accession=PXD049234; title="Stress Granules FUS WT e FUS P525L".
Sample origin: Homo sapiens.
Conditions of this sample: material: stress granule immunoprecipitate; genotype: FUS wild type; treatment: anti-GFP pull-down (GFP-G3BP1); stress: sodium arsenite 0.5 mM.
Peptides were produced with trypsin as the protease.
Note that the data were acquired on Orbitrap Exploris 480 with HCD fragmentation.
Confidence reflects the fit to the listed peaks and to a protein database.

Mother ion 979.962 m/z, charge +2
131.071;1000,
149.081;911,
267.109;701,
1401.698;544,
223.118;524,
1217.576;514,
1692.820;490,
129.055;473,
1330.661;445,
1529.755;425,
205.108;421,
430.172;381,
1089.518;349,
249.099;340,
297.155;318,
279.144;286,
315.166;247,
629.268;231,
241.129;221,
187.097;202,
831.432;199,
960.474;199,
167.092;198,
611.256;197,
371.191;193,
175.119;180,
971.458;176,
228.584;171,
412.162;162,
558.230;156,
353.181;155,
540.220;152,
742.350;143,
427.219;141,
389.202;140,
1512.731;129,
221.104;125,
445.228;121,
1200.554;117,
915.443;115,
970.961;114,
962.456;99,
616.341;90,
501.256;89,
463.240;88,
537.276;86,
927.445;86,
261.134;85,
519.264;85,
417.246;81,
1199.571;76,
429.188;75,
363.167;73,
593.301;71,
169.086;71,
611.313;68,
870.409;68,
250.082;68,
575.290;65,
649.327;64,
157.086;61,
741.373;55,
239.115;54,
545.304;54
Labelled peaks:
mz,ion
175.12,y1
417.25,y3
545.30,y4
616.34,y5
831.43,y7
960.47,y8
1089.52,y9
1217.58,y10
1330.66,y11
1401.70,y12
1529.76,y13
1692.82,y14
915.44,y15^2
267.11,b2
430.17,b3
558.23,b4
629.27,b5
742.35,b6
870.41,b7
1199.57,y10-18
1200.55,y10-17
1512.73,y13-17
249.10,b2-18
412.16,b3-18
540.22,b4-18
611.26,b5-18
239.12,a2
970.96,precursor-18^2
971.46,precursor-17^2
353.18,int. LQE-18
363.17,int. YQA
371.19,int. LQE
429.19,int. HYQ
Best match: EHYQALQEESQAQLER (99%)
Molecular formula: C82H127N25O31
Explained intensity: 53%
Bonds covered: 13 of 15
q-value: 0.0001
Taxon: Homo sapiens
Neutral mass: 1957.909 Da